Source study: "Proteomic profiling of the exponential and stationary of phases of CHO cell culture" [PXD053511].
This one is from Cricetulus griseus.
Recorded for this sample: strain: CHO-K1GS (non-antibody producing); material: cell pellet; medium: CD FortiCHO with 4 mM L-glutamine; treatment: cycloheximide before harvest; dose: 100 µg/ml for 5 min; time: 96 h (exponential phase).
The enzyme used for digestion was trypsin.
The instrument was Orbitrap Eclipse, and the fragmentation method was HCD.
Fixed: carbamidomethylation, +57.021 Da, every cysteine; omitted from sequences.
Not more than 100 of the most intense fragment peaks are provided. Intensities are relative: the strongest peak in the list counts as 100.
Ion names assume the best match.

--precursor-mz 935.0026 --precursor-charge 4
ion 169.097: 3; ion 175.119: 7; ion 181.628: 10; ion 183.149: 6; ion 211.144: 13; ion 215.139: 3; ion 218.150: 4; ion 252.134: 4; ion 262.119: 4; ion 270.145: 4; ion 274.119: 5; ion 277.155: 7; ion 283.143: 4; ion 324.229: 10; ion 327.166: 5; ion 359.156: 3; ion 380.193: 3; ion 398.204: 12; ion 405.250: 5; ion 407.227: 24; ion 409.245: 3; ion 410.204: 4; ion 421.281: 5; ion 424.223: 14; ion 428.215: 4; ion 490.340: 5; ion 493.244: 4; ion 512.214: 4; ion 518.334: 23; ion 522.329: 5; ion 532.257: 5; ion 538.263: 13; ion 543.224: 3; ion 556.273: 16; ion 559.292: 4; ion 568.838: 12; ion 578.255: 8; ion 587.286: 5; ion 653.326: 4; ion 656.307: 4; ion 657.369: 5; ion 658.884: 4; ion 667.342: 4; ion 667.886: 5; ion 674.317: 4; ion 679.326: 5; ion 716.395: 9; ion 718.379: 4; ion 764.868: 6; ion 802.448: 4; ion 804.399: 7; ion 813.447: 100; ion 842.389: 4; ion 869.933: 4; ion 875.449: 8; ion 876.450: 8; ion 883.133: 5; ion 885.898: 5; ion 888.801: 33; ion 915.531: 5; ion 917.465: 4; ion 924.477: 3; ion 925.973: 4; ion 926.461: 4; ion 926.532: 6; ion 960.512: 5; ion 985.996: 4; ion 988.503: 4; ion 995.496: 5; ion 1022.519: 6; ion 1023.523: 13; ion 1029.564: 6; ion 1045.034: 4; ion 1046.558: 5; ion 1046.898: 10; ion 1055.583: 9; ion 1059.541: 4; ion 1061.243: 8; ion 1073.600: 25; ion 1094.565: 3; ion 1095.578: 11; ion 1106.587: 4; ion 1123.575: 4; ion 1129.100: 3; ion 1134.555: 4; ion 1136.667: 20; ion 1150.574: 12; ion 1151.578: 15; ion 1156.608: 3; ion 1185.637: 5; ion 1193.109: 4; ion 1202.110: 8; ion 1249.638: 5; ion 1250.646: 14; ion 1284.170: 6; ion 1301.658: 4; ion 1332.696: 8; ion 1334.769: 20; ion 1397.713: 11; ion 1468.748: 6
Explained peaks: 218.150 is y2 +AK, 716.395 is y8, 813.447 is y9 +P, 407.227 is y9^2, 926.532 is y10 +L, 1136.667 is y12 +PL, 568.838 is y12^2, 1334.769 is y14 +PT, 667.886 is y14^2, 1156.608 is y25^2, 1284.170 is y28^2 +PSA, 1332.696 is y29^2 +P, 327.166 is b4, 428.215 is b5 +T, 556.273 is b6 +Q, 653.326 is b7 +P, 960.512 is b10 +PPL, 1073.600 is b11 +L, 658.884 is y14-H2O^2, 410.204 is b5-H2O, 538.263 is b6-H2O, 1055.583 is b11-H2O, 252.134 is internal-PAT-H2O, 270.145 is internal-PAT, 324.229 is internal-PLL, 398.204 is internal-PATQ, 405.250 is internal-PPPL, 409.245 is internal-PTPL, 421.281 is internal-PPLL, 518.334 is internal-PPPLL, 522.329 is internal-PTPLL
Sequences that fit:
#1 ASPATQPPPLLPPSATGPDATVVGSAPTPLLPPSATAAAK + a sodium ion in place of a proton (+21.982 Da) (site open): possible